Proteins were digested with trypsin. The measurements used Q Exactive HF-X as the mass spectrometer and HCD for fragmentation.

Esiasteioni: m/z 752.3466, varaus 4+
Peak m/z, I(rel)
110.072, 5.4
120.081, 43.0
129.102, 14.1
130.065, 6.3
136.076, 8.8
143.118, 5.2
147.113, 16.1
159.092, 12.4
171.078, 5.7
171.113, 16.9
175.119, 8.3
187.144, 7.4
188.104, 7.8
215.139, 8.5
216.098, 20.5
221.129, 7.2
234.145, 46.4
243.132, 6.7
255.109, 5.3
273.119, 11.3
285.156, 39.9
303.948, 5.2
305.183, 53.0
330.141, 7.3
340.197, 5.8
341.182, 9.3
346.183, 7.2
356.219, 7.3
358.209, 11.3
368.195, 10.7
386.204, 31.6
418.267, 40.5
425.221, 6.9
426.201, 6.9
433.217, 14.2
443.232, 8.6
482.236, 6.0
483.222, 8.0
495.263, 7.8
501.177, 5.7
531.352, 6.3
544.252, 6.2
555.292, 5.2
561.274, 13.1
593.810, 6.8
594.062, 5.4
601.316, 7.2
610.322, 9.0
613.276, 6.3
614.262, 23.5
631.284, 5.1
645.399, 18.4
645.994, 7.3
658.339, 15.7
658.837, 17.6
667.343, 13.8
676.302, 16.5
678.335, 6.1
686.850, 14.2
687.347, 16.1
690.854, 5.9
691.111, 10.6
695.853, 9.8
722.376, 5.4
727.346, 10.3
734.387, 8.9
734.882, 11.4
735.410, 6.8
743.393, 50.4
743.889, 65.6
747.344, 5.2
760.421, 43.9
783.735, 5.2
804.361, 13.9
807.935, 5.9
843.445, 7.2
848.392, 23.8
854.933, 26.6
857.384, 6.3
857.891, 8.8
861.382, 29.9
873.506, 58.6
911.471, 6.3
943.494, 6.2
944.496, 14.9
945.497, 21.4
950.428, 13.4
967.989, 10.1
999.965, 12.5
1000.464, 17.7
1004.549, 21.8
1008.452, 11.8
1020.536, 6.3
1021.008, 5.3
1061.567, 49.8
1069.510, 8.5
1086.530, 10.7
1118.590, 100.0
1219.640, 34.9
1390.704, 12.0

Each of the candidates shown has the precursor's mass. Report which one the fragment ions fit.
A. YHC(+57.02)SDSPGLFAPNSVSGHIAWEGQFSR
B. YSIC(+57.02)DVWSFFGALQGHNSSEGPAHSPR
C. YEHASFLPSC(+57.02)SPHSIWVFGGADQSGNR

YEHASFLPSC(+57.02)SPHSIWVFGGADQSGNR (C). b and y ions that find a matching peak: 2 for A, 1 for B and 13 for C.

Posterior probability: 0.99
Interpreted peaks: {"imm H": 110.072, "imm F": 120.081, "imm Y": 136.076, "imm W": 159.092, "y(1)": 175.119, "y(6)-NH3(2+)": 330.141, "y(3)": 346.183, "y(4)": 433.217, "y(5)": 561.274, "y(6)": 676.302, "y(7)": 747.344, "y(8)": 804.361, "b(7)": 848.392, "b(15)(2+)": 857.384, "b(15)(2+) iso1": 857.891, "y(9)": 861.382, "b(16)(2+)": 950.428, "b(17)(2+)": 999.965, "b(17)(2+) iso1": 1000.464, "y(10)": 1008.452}
Probable second peptide in the scan: IGNTGGMLDNILASK [z=2] - y(1) 147.113, b(2) 171.113, y(2) 234.145, b(3) 285.156, y(3) 305.183, b(4) 386.204, y(4) 418.267, y(5) 531.352, b(7) 631.284, y(7) 760.421, y(8) 873.506, y(9) 1004.549, y(10) 1061.567, b(11) 1086.530, y(11) 1118.590, y(12) 1219.640, y(14) 1390.704